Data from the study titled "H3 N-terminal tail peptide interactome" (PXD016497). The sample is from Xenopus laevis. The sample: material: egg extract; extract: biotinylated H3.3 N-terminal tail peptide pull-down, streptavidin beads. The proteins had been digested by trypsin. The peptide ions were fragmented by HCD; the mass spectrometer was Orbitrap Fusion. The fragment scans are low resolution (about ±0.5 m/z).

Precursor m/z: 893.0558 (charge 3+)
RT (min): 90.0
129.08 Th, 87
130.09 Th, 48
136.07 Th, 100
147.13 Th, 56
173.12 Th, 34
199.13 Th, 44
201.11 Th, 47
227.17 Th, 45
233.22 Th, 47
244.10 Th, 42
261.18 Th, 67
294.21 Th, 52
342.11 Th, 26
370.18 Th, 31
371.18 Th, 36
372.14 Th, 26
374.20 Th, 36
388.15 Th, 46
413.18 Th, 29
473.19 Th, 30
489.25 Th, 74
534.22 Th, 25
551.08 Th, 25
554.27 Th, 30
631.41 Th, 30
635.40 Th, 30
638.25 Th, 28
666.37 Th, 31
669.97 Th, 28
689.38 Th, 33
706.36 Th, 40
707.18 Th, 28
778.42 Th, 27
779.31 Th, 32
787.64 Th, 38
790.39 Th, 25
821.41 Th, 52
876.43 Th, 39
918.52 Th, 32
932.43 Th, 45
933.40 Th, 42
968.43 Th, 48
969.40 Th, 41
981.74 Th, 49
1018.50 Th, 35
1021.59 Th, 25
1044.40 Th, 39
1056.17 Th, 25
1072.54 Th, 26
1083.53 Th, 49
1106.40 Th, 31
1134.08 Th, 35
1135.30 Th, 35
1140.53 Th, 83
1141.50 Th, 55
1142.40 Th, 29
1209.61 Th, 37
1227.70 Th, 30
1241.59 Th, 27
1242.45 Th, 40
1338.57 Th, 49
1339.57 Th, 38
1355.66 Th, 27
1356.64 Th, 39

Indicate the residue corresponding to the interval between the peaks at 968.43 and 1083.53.
The interval measures 115.10 and matches aspartate (D), residue mass 115.03.

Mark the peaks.
y1: 147.13
y2: 294.21
y5: 635.40
y6: 706.36
y7: 821.41
y8: 968.43
y9: 1083.53
y10: 1140.53
y11: 1241.59
y12: 1355.66
b5: 551.08
b6: 666.37
b7: 779.31
b11: 1209.61
y1-H2O: 129.08
b5-NH3: 534.22
a6: 638.25
y4^2+ or b2-H2O: 261.18
imm(Y): 136.07
y10 M+1: 1141.50

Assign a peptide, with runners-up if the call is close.
- YDSGQDLEEDGLNTGDFDANNIFK, probability 0.99

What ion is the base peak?
m/z 136.07 is identified as imm(Y), representing the immonium ion of tyrosine.

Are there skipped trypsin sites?
No.

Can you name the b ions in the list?
b5, b6, b7 and b11.